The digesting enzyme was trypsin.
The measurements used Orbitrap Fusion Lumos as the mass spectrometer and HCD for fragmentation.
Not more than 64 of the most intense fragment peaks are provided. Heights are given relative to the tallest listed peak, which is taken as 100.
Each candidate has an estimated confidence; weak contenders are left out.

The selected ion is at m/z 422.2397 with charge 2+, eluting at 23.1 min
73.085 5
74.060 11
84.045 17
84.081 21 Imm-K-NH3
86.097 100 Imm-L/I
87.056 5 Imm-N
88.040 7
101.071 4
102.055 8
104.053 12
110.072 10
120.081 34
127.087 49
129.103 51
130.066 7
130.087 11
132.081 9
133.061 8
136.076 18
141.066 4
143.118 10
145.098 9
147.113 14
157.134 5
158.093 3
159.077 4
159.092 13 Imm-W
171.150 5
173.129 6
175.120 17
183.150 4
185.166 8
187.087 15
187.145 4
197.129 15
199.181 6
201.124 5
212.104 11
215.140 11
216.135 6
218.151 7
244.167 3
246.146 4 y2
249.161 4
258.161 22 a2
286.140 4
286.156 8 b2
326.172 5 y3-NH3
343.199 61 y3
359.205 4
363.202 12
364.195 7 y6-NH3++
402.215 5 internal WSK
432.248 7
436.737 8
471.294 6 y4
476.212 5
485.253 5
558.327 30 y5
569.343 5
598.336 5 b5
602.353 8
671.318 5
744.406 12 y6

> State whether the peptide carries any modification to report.
No reportable modification.

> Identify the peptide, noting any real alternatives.
VWSKPNI (prob. 98%)

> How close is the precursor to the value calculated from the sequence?
The calculated m/z equals 422.2398; accordingly, the error equals -0.2 ppm.

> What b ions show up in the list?
b2 and b5.

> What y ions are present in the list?
y2, y3, y4, y5 and y6.